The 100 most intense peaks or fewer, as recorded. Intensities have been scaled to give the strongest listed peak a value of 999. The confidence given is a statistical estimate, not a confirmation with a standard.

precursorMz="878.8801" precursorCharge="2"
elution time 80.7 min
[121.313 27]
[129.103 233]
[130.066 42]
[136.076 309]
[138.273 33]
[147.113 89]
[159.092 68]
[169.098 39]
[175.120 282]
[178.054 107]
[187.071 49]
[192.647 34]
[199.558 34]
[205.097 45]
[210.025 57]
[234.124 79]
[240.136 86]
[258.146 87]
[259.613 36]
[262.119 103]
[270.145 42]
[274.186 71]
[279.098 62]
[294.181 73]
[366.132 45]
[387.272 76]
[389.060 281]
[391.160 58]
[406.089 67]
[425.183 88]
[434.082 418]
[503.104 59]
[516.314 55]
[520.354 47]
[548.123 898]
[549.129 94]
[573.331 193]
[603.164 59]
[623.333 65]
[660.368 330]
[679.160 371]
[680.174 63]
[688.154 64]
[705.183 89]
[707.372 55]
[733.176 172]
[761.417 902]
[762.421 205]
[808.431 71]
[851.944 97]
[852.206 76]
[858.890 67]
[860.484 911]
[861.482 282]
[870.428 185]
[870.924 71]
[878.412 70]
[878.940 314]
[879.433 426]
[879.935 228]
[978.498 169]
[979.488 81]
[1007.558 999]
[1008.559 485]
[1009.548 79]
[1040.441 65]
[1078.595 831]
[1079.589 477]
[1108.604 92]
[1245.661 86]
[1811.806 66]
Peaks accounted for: 175.120 is y1 | 274.186 is y2 | 387.272 is y3 | 516.314 is y4 | 573.331 is y5 | 660.368 is y6 | 761.417 is y7 | 860.484 is y8 | 1007.558 is y9 | 1078.595 is y10 | 187.071 is internal GE | 762.421 is y7+i | 861.482 is y8+i | 1008.559 is y9+i
Peptide: [Carbamyl]-NDC[Carbamidomethyl]N[Deamidated]MAFVTSGELVR
P(correct): 60%
Alternative assignments: [Carbamyl]-N[Deamidated]DC[Carbamidomethyl]NMAFVTSGELVR - 25%; something unlisted - 15%
The doubt is over which residue is modified.

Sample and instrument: Sample organism: Homo sapiens. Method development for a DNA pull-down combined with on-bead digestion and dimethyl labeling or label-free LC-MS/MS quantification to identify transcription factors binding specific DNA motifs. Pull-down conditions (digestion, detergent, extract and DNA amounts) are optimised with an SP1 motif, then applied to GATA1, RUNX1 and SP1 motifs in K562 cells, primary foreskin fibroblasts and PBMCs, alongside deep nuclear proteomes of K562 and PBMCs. Conditions of this sample: treatment: SP1 motif DNA; method: label-free; reduction/alkylation: DTT and iodoacetamide. Fragmented using HCD.